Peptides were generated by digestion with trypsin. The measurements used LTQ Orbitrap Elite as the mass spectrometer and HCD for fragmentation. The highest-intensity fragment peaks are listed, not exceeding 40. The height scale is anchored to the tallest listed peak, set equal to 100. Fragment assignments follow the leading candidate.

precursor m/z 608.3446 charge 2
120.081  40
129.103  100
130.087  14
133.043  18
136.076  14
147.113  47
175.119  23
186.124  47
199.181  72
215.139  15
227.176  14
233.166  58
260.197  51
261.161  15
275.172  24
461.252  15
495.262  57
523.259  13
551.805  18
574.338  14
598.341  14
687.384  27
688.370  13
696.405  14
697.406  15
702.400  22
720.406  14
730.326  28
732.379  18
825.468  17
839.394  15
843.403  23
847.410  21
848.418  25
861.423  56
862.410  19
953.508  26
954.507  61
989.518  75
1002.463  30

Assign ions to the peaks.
[(147.113, "y1 +K"), (260.197, "y2 +I"), (732.379, "y6"), (861.423, "y7 +E"), (989.518, "y8 +K"), (495.262, "y8++"), (551.805, "y9++ +I"), (227.176, "b2 +II"), (129.103, "y1-H2O"), (130.087, "y1-NH3"), (199.181, "a2")]

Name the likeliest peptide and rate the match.
IIKEEIN(deam)DIK [probable]

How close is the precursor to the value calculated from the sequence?
The theoretical value, m/z 608.3452, yields a relative error of -1.0 ppm.